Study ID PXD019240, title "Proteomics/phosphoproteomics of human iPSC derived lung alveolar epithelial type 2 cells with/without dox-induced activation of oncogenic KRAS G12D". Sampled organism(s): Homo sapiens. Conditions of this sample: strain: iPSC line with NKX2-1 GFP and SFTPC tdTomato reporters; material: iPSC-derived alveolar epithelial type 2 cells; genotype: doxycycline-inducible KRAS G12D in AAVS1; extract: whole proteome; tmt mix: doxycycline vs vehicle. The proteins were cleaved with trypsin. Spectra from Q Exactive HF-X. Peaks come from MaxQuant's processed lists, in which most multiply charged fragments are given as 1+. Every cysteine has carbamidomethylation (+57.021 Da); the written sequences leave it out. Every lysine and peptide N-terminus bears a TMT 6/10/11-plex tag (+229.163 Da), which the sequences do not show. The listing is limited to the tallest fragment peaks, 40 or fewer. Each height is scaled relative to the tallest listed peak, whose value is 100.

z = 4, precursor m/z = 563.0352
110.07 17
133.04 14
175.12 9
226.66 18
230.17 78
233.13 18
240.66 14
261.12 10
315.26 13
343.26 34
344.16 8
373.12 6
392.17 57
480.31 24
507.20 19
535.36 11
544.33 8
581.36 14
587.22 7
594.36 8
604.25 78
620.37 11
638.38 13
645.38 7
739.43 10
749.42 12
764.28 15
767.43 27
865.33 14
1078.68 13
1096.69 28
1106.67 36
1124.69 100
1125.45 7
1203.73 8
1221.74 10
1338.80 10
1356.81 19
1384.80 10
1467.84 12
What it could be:
1) IHTGEKPYTCPDCGR - 0.99
PTMs: only the fixed ones
Elemental formula: C90[13C]8H155N25[15N]2O29S2
Error: -0.8 ppm
Share of listed intensity explained: 92%
Backbone bonds with an ion: 13 of 14
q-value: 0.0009
Source protein: Zinc finger protein 787 (ZNF787, Q6DD87)
Location: 143-157
Species: Homo sapiens
Neutral mass: 2248.112 Da
Residues whose order the peaks leave open: C13-G14
Peak identities: immonium H = 110.07 | immonium C(cam) = 133.04 | y1 = 175.12 | tag ion = 230.17 | internal PY-CO = 233.13 | b2^2+ = 240.66 | internal PY = 261.12 | a1 = 315.26 | b1 = 343.26 | internal CPD = 373.12 | y3 = 392.17 | b2 = 480.31 | y4 = 507.20 | internal GEK = 544.33 | b3 = 581.36 | y5-NH3 = 587.22 | y5 = 604.25 | b4-H2O = 620.37 | b4 = 638.38 | internal TGEK = 645.38 | a5 = 739.43 | b5-H2O = 749.42 | y6 = 764.28 | b5 = 767.43 | y7 = 865.33 | a6 = 1096.69 | b6-H2O = 1106.67 | b6 = 1124.69 | y9 = 1125.45 | b7-H2O = 1203.73 | b7 = 1221.74 | a8 = 1356.81 | b8 = 1384.80 | b9-H2O = 1467.84